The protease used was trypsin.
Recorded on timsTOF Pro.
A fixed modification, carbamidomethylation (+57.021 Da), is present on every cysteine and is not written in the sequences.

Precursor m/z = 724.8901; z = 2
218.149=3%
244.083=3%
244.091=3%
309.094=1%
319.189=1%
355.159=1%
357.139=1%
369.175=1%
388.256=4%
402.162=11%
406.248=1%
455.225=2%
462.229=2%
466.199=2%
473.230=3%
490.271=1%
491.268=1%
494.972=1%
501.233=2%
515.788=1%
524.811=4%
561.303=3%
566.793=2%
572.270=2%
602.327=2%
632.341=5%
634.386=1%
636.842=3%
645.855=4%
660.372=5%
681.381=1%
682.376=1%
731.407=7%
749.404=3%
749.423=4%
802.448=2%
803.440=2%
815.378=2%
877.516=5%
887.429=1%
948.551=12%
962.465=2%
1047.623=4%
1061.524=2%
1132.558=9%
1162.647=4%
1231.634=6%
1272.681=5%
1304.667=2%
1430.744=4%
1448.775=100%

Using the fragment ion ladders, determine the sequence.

The neutral mass is 1447.766 Da for the 2+ precursor at m/z 724.8901.

y series read C-terminus first; origin at water plus a proton (19.018):
y2 218.149: +199.131 = possibly A + K (order not shown)
y4 388.256: +170.107 = possibly A + V, or G + L/I (order not shown)
y6 634.386: +246.130 = possibly F + V (order not shown)
y7 749.423: +115.037 = D
y8 877.516: +128.093 = K
y9 948.551: +71.035 = A
y10 1047.623: +99.072 = V
y11 1162.647: +115.024 = D
End of the y ladder to MH+: 286.13 = a gap, not read here

Here is the b series, read from the N-terminus and starting from a proton (1.007):
b? 402.162: +401.155 = a gap, not read here
b? 501.233: +99.071 = V
b? 572.270: +71.037 = A
b? 815.378: +243.108 = possibly D + K, or G + W (order not shown)
b? 962.465: +147.087 = F
b? 1061.524: +99.059 = V
b? 1132.558: +71.034 = A
b? 1231.634: +99.076 = V
Subtracting water and the last b ion from MH+: 199.13 = possibly A + K (order not shown)

Result: <286.13>DVAKDFVAV<199.131>, incomplete where a mass is shown.

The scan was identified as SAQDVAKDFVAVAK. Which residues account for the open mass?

SAQ weighs 286.128, for the gap of 286.13.
AK weighs 199.132, for the gap of 199.131.
The whole peptide comes to 1447.767 Da, against 1447.766 measured.

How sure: 99%
Identified fragments: 218.15 -> y2, 388.26 -> y4, 402.16 -> b4, 501.23 -> b5, 566.79 -> b11++, 572.27 -> b6, 634.39 -> y6, 636.84 -> y12-H2O++, 645.86 -> y12++, 681.38 -> y13++, 731.41 -> y7-H2O, 749.42 -> y7, 815.38 -> b8, 877.52 -> y8, 948.55 -> y9, 962.47 -> b9, 1047.62 -> y10, 1061.52 -> b10, 1132.56 -> b11, 1162.65 -> y11, 1231.63 -> b12, 1272.68 -> y12-H2O, 1448.78 -> precursor